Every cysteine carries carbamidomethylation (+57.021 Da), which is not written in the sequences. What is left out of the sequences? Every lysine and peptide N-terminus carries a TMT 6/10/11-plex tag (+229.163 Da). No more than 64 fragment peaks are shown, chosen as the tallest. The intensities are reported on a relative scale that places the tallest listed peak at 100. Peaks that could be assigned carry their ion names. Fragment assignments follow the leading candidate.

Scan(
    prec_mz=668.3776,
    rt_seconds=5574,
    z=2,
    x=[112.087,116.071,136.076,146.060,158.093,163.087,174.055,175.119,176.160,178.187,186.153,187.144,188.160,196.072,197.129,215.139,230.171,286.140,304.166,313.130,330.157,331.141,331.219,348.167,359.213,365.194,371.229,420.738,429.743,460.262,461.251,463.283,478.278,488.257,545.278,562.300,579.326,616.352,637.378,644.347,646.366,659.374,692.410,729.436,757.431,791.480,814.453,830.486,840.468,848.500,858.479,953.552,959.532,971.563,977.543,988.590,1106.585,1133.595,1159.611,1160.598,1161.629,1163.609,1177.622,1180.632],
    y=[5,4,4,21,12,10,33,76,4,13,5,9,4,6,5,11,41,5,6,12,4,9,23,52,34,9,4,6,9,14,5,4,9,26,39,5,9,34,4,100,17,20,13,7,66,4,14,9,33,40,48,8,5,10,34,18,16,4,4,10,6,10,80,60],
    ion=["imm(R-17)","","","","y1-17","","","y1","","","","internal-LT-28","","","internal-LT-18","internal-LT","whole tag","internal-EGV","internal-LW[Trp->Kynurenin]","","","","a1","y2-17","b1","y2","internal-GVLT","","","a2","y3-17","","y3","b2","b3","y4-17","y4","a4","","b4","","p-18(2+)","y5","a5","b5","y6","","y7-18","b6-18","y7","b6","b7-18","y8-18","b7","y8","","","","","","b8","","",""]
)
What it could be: {"EEGVLTLW[Trp->Kynurenin]R": "90%"}
Modified residues: oxidation to kynurenine on W8; Formula: C57[13C]4H99N14[15N]O18; Share of listed intensity explained: 68%; Source protein: Mitochondrial 2-oxoglutarate/malate carrier protein (SLC25A11, Q02978); Position in protein: 174-182; Residues whose order the peaks leave open: none

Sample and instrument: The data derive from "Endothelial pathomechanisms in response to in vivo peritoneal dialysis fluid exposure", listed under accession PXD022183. The sample was prepared from Homo sapiens. The proteins had been digested by trypsin. Run on Q Exactive, fragmented with HCD.